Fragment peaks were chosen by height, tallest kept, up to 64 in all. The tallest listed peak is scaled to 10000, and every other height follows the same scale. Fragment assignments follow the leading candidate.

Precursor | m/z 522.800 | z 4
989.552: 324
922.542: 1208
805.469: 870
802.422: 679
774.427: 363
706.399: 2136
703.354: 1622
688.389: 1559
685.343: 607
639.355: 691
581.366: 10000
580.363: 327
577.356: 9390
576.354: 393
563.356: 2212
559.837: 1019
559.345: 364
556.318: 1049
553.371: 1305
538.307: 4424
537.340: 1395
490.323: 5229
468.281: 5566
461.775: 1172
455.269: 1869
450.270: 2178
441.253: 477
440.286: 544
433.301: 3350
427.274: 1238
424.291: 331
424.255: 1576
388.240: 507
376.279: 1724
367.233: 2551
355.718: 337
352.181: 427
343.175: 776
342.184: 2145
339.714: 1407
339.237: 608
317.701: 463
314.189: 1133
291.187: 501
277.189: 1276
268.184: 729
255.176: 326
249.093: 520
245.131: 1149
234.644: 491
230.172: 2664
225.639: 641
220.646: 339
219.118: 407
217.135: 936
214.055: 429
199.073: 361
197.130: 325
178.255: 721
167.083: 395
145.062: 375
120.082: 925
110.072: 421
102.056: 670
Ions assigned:
y1 +K(tmt): 376.279
y2 +G: 433.301
y3 +G: 490.323
y4 +S: 577.356
y5 +E: 706.399
y6 +V: 805.469
b1 +(tmt)-H: 367.233
b2 +T: 468.281
b2++: 234.644
b3 +I: 581.366
b3++: 291.187
b4++ +P: 339.714
b5++ +P: 388.240
b6 +F: 922.542
b6++: 461.775
y4-H2O: 559.345
y5-H2O: 688.389
y8-CH4SO: 989.552
b2-H2O: 450.270
b2-H2O++: 225.639
b3-H2O: 563.356
b8-H2O++: 559.837
a1: 339.237
a2: 440.286
a3: 553.371
internal-SG: 145.062
internal-PF-CO: 217.135
internal-PF: 245.131
internal-TM(ox): 249.093
internal-PPF: 342.184
internal-IPPF: 455.269
internal-PPFIT: 556.318
internal-PPFITM(ox): 703.354
imm E: 102.056
imm H: 110.072
imm F: 120.082
cleaved tag: 230.172
Peptide call: (tmt)-HTIPPFITM(ox)VESGGK(tmt)
ID confidence: very strong, 99%
Modified residues: a TMT 6/10/11-plex tag on the N-terminus, oxidation on M9 and a TMT 6/10/11-plex tag on K15
Elemental formula: C89[13C]8H156N20[15N]2O26S
Intensity explained: 77%
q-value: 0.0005
From protein: PEGA domain-containing protein (Dhaf_4294, B8FUM9)
Observed mass: 2087.171 Da
Residues the ladder does not order: I7-M9

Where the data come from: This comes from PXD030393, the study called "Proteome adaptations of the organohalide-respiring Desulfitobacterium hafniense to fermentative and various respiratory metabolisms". Taxonomy: Desulfitobacterium hafniense DCB-2. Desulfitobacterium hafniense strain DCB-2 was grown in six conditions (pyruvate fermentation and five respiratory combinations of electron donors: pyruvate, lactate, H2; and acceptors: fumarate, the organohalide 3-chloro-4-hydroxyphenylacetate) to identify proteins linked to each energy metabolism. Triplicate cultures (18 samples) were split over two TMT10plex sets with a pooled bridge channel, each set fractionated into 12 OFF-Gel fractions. For digestion, trypsin was used. Run on Orbitrap Fusion Lumos, fragmented with HCD.